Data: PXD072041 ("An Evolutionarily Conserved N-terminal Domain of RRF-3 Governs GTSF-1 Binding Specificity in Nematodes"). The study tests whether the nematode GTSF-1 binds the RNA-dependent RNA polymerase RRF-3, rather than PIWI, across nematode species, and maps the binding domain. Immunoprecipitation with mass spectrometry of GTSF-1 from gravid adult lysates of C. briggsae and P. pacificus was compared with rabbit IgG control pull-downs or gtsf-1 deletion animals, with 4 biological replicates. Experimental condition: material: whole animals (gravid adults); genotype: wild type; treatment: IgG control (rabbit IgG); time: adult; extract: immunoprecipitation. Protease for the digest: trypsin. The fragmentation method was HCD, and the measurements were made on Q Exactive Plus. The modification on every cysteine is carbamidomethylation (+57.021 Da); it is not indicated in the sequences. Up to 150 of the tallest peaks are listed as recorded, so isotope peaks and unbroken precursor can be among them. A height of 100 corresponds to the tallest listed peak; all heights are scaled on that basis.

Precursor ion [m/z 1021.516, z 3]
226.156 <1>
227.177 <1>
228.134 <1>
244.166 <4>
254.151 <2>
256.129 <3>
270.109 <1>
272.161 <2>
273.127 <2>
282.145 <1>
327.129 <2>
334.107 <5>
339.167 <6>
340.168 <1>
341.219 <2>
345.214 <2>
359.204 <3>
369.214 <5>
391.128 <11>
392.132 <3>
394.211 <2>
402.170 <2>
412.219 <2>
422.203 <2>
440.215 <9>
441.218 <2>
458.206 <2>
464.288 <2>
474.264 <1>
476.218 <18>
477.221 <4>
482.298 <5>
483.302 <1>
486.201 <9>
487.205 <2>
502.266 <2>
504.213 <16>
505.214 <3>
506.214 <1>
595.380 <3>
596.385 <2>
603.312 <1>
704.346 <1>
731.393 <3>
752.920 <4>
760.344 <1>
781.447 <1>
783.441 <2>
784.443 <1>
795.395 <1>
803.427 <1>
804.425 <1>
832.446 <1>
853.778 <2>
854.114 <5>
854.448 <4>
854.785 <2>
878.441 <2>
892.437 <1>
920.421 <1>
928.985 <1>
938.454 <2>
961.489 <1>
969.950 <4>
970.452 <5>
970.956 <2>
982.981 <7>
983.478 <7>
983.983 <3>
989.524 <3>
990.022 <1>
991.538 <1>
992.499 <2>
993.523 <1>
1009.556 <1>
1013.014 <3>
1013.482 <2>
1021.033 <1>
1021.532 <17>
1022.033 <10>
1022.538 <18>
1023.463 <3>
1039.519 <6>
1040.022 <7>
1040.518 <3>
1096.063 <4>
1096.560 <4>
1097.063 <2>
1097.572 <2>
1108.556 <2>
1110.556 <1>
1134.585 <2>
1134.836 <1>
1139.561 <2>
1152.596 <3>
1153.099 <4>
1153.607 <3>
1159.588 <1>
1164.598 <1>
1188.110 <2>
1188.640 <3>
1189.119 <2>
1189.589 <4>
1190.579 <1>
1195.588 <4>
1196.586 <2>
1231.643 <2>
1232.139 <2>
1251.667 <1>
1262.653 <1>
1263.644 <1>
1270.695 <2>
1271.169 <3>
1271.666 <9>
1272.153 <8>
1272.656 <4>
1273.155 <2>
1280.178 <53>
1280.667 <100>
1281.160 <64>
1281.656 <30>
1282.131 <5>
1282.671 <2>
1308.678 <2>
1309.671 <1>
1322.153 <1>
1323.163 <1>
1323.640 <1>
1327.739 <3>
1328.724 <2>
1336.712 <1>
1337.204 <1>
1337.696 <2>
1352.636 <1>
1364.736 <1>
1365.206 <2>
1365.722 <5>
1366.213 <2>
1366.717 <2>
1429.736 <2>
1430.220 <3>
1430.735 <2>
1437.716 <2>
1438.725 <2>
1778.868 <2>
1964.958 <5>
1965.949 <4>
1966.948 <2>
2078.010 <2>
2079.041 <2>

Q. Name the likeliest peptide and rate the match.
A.
1. GM[Oxidation]EGIPSALLIGENNLEISFEKTEETPK 99%

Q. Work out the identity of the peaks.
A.
| m/z | ion |
|---|---|
| 244.166 | y2 |
| 345.214 | y3 |
| 474.264 | y4 |
| 704.346 | y6 |
| 832.446 | y7 |
| 961.489 | y8 |
| 1108.556 | y9 |
| 1195.588 | y10 |
| 1308.678 | y11 |
| 1437.716 | y12 |
| 1778.868 | y15 |
| 1964.958 | y17 |
| 982.981 | y17^2 |
| 2078.010 | y18 |
| 1039.519 | y18^2 |
| 1096.063 | y19^2 |
| 1152.596 | y20^2 |
| 1188.110 | y21^2 |
| 1231.643 | y22^2 |
| 1280.178 | y23^2 |
| 1336.712 | y24^2 |
| 1365.206 | y25^2 |
| 1429.736 | y26^2 |
| 334.107 | b3 |
| 391.128 | b4 |
| 504.213 | b5 |
| 226.156 | y2-18 |
| 1271.169 | y23-18^2 |
| 1271.666 | y23-17^2 |
| 270.109 | b3-64 |
| 327.129 | b4-64 |
| 440.215 | b5-64 |
| 486.201 | b5-18 |
| 476.218 | a5 |
| 254.151 | int(SAL-18) |
| 256.129 | int(PSA) |
| 272.161 | int(SAL) |
| 369.214 | int(IPSA) |
| 482.298 | int(PSALL) |
| 595.380 | int(PSALLI) |
| 392.132 | b4 13C |
| 441.218 | b5-64 13C |
| 477.221 | a5 13C |
| 483.302 | int(PSALL) 13C |
| 487.205 | b5-18 13C |
| 505.214 | b5 13C |
| 506.214 | b5 13C2 |
| 596.385 | int(PSALLI) 13C |
| 983.478 | y17^2 13C |
| 983.983 | y17^2 13C2 |
| 1040.022 | y18^2 13C |
| 1040.518 | y18^2 13C2 |
| 1096.560 | y19^2 13C |
| 1097.063 | y19^2 13C2 |
| 1097.572 | y19^2 13C3 |
| 1153.099 | y20^2 13C |
| 1153.607 | y20^2 13C2 |
| 1196.586 | y10 13C |
| 1232.139 | y22^2 13C |
| 1309.671 | y11 13C |
| 1337.204 | y24^2 13C |
| 1337.696 | y24^2 13C2 |
| 1438.725 | y12 13C |
| 1965.949 | y17 13C |
| 1966.948 | y17 13C2 |

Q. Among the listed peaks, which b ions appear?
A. b3, b4 and b5.